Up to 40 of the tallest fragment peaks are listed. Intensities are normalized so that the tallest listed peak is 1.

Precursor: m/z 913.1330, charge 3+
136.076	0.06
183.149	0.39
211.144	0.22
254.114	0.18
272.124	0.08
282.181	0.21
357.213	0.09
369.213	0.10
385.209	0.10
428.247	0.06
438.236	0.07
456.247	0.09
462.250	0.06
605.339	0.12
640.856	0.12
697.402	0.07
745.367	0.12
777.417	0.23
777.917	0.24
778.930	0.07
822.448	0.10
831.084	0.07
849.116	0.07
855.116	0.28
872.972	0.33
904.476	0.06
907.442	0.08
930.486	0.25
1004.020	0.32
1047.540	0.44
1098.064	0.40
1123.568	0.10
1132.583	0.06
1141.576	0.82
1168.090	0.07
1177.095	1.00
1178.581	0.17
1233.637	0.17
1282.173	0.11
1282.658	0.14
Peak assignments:
y8++: 428.247
y12++: 605.339
y13++: 640.856
y14++: 697.402
y15++: 778.930
y16++: 822.448
y17++: 872.972
y18++: 930.486
y19++: 1004.020
y20++: 1047.540
y21++: 1098.064
y22++: 1141.576
y23++: 1177.095
y24++: 1233.637
y25++: 1282.173
y25+++: 855.116
b3+: 272.124
b4+: 385.209
b5+: 456.247
y23-H2O++: 1168.090
b3-H2O+: 254.114
b5-H2O+: 438.236
a4+: 357.213
internal PI-CO: 183.149
internal PI: 211.144
internal PIA: 282.181
internal SPIA: 369.213
immonium Y: 136.076
Top hit: SSPIASTSFDTSYIAPVSAPAGLREGR
Probability: 0.99
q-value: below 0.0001; Source protein: Sulfatase (Amuc_0953, B2UQQ0); Residues: 1008-1034; Stretches of unproven order: P16-A19, P20-R27

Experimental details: Source species: Akkermansia muciniphila ATCC BAA-835. Sample details: strain: MucT (ATCC BAA-835); material: cells; medium: basal medium; treatment: vehicle control; time: 21 h. Peptides were produced with trypsin as the protease. Instrument: Orbitrap Exploris 480, HCD.